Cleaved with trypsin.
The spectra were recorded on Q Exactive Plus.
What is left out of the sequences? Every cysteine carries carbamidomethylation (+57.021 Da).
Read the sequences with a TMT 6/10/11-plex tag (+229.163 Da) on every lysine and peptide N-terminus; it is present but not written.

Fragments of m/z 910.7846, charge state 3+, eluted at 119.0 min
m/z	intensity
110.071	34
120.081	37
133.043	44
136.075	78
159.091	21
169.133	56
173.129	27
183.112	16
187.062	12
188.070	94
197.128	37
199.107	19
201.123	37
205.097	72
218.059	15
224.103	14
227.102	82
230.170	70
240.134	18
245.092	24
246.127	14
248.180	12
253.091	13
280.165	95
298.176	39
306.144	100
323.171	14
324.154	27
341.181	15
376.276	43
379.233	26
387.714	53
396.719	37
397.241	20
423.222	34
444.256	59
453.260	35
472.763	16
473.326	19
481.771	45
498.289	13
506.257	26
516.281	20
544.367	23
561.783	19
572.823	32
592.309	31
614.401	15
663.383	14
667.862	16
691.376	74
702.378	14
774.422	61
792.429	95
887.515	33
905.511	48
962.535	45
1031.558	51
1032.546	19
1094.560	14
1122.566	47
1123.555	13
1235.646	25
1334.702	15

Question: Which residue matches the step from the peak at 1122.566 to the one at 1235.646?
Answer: The match is leucine or isoleucine (L/I): gap 113.080, residue mass 113.084.

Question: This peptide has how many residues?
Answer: Its length is 23 residues.

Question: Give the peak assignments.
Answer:
205.10 y1 +W
306.14 y2 +T
506.26 y4 +TV
702.38 y6 +PV
592.31 b4
691.38 b5 +V
792.43 b6 +T
905.51 b7 +L
962.54 b8 +G
1122.57 b9 +C
1235.65 b10 +L
1334.70 b11 +V
774.42 b6-H2O
887.52 b7-H2O
663.38 a5
280.17 int PVT-H2O
298.18 int PVT
324.15 int PEP
397.24 int PVTV
423.22 int PEPV
498.29 int PVTVT
133.04 imm(C(cam))
136.08 imm(Y)
159.09 imm(W)
230.17 tag ion

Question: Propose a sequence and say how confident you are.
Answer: SSSTVTLGCLVSSYMPEPVTVTW [high]